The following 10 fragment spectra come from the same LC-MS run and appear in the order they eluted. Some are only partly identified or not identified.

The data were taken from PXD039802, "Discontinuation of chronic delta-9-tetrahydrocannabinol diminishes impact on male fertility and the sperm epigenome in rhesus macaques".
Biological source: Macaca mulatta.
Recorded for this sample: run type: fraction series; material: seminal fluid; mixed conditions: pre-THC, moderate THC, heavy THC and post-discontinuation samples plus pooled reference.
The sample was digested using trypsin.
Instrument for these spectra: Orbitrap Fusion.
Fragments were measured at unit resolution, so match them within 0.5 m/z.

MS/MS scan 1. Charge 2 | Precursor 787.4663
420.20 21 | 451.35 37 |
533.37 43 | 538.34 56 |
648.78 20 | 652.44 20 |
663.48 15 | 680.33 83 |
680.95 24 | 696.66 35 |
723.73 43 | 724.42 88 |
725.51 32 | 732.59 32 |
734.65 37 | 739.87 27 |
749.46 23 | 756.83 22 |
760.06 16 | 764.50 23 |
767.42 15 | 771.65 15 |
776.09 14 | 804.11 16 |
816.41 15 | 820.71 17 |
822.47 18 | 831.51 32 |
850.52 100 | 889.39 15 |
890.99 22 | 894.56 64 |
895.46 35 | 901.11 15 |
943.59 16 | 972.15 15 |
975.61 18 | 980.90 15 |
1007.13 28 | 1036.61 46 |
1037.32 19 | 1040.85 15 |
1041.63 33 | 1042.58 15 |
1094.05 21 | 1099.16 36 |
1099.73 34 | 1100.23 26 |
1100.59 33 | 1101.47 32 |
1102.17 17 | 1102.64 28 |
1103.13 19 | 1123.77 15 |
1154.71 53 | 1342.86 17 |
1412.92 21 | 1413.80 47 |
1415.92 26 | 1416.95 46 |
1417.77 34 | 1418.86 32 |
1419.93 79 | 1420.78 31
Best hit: [TMTpro]-DLFGIWSK[TMTpro] [0.85]; alternatively anything else [0.15]
Ion assignments: 451.35 (y1), 538.34 (y2), 724.42 (y3), 894.56 (y5), 1041.63 (y6), 1154.71 (y7), 420.20 (b1), 533.37 (b2), 680.33 (b3), 850.52 (b5), 1036.61 (b6), 1123.77 (b7), 652.44 (a3), 822.47 (a5), 725.51 (y3 iso1), 895.46 (y5 iso1), 1042.58 (y6 iso1)

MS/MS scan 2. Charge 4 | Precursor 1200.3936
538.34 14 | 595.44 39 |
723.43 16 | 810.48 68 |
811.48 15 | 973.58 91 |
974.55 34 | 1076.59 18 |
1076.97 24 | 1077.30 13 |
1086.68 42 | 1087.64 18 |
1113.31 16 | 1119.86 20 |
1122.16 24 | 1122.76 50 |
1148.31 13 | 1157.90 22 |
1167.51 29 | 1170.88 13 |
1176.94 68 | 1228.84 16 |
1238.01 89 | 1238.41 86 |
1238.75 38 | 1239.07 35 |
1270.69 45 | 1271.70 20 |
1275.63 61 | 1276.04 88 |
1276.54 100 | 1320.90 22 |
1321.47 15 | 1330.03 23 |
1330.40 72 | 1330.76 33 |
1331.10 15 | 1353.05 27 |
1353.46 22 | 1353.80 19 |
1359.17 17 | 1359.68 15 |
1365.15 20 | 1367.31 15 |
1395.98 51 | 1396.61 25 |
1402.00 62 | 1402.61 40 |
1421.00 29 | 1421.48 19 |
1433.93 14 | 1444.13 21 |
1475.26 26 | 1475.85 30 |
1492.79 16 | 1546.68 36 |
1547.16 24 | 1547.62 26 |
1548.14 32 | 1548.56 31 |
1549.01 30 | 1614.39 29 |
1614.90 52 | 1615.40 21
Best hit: no confident match

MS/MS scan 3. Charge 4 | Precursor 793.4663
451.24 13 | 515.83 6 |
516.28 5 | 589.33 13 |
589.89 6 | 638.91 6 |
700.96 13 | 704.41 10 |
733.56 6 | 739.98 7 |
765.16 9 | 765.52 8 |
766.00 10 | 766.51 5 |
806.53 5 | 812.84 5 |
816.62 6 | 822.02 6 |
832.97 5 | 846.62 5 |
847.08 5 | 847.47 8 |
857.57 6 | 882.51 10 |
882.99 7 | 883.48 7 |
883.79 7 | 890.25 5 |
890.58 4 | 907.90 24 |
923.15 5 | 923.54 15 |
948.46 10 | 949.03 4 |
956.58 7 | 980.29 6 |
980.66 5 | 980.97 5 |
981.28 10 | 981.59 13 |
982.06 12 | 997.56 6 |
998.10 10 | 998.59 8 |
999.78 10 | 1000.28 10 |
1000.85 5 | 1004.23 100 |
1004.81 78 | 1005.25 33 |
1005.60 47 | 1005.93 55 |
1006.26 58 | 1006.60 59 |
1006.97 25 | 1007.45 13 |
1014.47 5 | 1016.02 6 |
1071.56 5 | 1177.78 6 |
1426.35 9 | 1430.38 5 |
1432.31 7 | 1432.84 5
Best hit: [TMTpro]-VVSTNYK[TMTpro]EYAMVFFK[TMTpro]K[TMTpro] [0.90]
Ion assignments: 451.24 (y1), 883.79 (y2), 515.83 (y3^2), 1177.78 (y4), 589.33 (y4^2), 638.91 (y5^2), 704.41 (y6^2), 739.98 (y7^2), 923.54 (y15^3), 700.96 (b7^2), 765.52 (b8^2), 847.08 (b9^2), 882.51 (b10^2), 948.46 (b11^2), 997.56 (b12^2), 907.90 (b15^3)

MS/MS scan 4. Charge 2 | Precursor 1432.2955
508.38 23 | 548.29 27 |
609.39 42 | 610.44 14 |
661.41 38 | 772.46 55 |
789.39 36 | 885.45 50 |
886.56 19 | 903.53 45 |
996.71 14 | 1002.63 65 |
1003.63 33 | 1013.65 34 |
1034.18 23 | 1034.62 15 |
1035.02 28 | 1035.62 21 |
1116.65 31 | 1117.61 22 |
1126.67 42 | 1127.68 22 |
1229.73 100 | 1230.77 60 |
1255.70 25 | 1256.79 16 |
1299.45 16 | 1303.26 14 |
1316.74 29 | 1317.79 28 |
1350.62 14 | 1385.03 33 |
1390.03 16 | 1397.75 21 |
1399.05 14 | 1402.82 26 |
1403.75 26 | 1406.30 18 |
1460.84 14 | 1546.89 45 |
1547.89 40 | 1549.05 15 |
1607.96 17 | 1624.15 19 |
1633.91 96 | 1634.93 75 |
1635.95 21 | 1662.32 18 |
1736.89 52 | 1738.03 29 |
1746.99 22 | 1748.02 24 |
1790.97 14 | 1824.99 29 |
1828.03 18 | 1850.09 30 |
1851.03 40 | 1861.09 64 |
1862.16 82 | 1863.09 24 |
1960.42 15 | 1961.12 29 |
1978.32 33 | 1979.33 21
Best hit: no confident match

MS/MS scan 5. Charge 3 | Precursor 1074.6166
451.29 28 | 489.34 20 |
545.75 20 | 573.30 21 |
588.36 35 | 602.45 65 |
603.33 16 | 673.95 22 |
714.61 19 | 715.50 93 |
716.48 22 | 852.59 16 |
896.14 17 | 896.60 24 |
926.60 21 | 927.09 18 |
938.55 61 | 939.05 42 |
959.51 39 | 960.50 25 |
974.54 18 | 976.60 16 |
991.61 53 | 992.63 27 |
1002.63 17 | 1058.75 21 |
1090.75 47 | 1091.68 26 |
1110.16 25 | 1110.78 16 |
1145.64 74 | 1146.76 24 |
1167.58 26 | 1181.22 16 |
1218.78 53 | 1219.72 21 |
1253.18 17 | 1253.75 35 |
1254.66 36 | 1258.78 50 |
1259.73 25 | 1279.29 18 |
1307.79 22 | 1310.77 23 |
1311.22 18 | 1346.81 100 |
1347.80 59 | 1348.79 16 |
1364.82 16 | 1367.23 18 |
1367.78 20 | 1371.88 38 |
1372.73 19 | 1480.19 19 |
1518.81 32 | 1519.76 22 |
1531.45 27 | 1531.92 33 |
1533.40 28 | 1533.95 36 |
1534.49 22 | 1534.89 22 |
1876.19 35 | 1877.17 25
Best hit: [TMTpro]-ALLIFEVQQPFLFLLWDQQHK[TMTpro] [0.99]
Ion assignments: 451.29 (y1), 588.36 (y2), 716.48 (y3), 959.51 (y5), 1145.64 (y6), 573.30 (y6^2), 1258.78 (y7), 1371.88 (y8), 1518.81 (y9), 1876.19 (y12), 938.55 (y12^2), 1002.63 (y13^2), 1254.66 (y17^2), 1310.77 (y18^2), 1367.23 (y19^2), 489.34 (b2), 602.45 (b3), 715.50 (b4), 991.61 (b6), 1090.75 (b7), 1218.78 (b8), 1346.81 (b9), 673.95 (b9^2), 852.59 (b12^2), 1253.75 (b18^2), 603.33 (b3 iso1), 960.50 (y5 iso1), 992.63 (b6 iso1), 1091.68 (b7 iso1), 1146.76 (y6 iso1), 1219.72 (b8 iso1), 1259.73 (y7 iso1), 1347.80 (b9 iso1), 1372.73 (y8 iso1), 1519.76 (y9 iso1), 1877.17 (y12 iso1)

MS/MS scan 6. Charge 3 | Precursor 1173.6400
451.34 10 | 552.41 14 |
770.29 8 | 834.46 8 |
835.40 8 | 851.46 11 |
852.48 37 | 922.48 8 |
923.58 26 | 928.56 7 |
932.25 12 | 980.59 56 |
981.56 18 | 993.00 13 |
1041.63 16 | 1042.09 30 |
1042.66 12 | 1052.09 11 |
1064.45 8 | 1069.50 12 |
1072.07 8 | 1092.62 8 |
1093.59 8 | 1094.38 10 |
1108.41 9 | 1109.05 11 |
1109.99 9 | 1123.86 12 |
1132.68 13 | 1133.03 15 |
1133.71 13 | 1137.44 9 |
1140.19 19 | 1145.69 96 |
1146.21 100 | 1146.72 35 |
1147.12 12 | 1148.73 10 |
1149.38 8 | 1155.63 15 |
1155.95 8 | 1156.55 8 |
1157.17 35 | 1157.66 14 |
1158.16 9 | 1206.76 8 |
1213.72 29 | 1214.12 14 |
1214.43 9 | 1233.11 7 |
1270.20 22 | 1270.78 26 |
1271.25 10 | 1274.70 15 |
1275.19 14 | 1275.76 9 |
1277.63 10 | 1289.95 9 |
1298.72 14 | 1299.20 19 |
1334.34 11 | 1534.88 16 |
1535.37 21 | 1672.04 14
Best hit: [TMTpro]-AETNMAFSPFSIASLLTQVLLGAGENTK[TMTpro] [0.99]
Ion assignments: 451.34 (y1), 552.41 (y2), 852.48 (y5), 923.58 (y6), 980.59 (y7), 1093.59 (y8), 1206.76 (y9), 1534.88 (y12), 1133.71 (y19^2), 851.46 (b5), 922.48 (b6), 1069.50 (b7), 993.00 (b16^2), 1157.17 (b19^2), 1213.72 (b20^2), 1270.20 (b21^2), 1298.72 (b22^2), 1334.34 (b23^2), 1289.95 (b22-H2O^2), 834.46 (b5-NH3 or y5-H2O), 981.56 (y7 iso1)

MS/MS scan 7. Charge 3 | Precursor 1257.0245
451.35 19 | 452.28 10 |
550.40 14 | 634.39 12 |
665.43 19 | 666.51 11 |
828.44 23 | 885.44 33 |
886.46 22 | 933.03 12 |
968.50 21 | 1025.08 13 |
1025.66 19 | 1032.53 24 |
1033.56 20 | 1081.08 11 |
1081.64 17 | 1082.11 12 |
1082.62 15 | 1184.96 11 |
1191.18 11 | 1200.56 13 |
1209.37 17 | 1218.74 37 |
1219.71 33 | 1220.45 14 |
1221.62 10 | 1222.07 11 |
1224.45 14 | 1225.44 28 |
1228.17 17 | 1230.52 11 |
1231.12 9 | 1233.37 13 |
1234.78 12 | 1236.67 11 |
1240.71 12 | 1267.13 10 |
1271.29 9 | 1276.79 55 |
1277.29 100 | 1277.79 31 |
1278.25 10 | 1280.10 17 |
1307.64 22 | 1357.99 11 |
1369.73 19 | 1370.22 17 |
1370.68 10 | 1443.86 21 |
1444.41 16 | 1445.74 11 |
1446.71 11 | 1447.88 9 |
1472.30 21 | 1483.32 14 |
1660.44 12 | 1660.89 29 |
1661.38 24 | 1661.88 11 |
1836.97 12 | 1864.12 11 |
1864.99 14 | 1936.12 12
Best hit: [TMTpro]-MVVGASGGTQITTATALAIIYNLWFGYDVK[TMTpro] [0.90]
Ion assignments: 451.35 (y1), 550.40 (y2), 665.43 (y3), 828.44 (y4), 885.44 (y5), 1032.53 (y6), 1218.74 (y7), 1445.74 (y9), 634.39 (b3), 1864.12 (b17), 968.50 (b18^2), 1081.08 (b20^2), 1369.73 (b24^2), 1200.56 (y7-H2O), 886.46 (y5 iso1), 1033.56 (y6 iso1), 1446.71 (y9 iso1), 1864.99 (b17 iso1)

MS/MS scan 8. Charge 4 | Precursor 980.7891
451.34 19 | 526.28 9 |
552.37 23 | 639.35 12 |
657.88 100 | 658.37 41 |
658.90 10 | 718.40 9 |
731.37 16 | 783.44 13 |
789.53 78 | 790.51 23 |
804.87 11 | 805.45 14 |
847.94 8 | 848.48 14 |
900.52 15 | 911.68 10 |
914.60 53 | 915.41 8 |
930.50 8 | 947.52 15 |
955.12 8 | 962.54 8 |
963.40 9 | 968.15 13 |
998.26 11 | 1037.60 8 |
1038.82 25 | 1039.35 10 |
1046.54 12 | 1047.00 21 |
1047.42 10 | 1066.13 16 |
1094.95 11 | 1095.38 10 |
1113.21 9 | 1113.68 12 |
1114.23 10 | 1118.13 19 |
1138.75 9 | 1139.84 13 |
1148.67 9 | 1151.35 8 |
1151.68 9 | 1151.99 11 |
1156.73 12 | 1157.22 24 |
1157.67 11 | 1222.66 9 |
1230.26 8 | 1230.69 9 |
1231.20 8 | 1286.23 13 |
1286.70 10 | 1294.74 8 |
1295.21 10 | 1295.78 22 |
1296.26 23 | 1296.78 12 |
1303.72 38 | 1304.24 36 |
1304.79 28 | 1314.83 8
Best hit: [TMTpro]-ALASAAPSQNVFFSPVSISVSLAM[Oxidation]LSLGAGSSTK[TMTpro] [0.90]
Ion assignments: 451.34 (y1), 552.37 (y2), 639.35 (y3), 783.44 (y5), 911.68 (y7), 1113.21 (y20^2), 1156.73 (y21^2), 1230.26 (y22^2), 1303.72 (y23^2), 718.40 (b5), 789.53 (b6), 1314.83 (b11), 657.88 (b11^2), 1046.54 (b18^2), 1139.84 (b20^2), 1037.60 (b18-H2O^2), 790.51 (b6 iso1)

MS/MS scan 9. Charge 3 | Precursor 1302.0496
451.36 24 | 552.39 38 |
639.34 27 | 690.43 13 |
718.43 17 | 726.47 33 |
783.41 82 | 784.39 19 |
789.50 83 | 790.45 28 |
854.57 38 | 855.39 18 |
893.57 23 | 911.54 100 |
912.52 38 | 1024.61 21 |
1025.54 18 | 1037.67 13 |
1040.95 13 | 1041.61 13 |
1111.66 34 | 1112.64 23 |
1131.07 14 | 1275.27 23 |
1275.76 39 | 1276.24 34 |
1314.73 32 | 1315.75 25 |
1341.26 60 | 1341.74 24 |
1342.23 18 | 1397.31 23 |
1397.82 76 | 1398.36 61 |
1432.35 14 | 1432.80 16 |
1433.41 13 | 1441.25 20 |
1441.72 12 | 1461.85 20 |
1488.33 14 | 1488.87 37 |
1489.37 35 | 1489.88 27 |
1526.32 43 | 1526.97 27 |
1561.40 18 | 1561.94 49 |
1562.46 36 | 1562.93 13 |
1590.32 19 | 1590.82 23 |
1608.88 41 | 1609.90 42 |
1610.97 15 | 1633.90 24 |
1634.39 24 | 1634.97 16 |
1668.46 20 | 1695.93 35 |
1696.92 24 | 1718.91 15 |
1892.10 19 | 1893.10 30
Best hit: [TMTpro]-ALASAAPSQNVFFSPVSISVSLAMLSLGAGSSTK[TMTpro] [0.90]
Ion assignments: 451.36 (y1), 552.39 (y2), 639.34 (y3), 726.47 (y4), 783.41 (y5), 854.57 (y6), 911.54 (y7), 1024.61 (y8), 1111.66 (y9), 718.43 (b5), 789.50 (b6), 1314.73 (b11), 1461.85 (b12), 1608.88 (b13), 1695.93 (b14), 1892.10 (b16), 1275.27 (b23^2), 1397.31 (b25^2), 1441.25 (b26^2), 1526.32 (b28^2), 1561.40 (b29^2), 1590.32 (b30^2), 893.57 (y7-H2O), 1590.82 (b13-H2O), 1037.67 (b18-H2O^2), 1488.33 (b27-H2O^2), 690.43 (a5), 784.39 (y5 iso1), 790.45 (b6 iso1), 855.39 (y6 iso1), 912.52 (y7 iso1), 1112.64 (y9 iso1), 1315.75 (b11 iso1), 1609.90 (b13 iso1), 1696.92 (b14 iso1)

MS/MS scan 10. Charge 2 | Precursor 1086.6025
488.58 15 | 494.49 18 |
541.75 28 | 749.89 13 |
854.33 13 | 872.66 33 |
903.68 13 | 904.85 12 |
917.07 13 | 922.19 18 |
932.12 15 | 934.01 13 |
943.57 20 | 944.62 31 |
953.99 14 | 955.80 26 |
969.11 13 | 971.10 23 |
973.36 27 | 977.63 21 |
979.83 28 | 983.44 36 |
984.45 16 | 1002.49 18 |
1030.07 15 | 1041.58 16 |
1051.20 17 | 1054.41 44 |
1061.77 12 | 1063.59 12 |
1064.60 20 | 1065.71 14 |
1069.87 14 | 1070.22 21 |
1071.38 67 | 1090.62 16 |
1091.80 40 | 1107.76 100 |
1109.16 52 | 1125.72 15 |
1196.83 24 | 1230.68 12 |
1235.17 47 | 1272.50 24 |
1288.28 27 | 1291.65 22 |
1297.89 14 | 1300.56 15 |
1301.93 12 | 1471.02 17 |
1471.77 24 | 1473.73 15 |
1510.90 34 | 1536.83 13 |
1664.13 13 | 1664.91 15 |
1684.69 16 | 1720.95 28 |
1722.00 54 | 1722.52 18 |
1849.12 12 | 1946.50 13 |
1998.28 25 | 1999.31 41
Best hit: [TMTpro]-FGQC[Carbamidomethyl]WVFAGILTTVLR [0.80]; alternatively anything else [0.20]
Ion assignments: 488.58 (y4), 872.66 (y8), 943.57 (y9), 1090.62 (y10), 1664.13 (y14), 1720.95 (y15), 983.44 (b5), 1300.56 (b8), 1471.02 (b10), 1998.28 (b15), 1064.60 (b6-H2O), 984.45 (b5 iso1)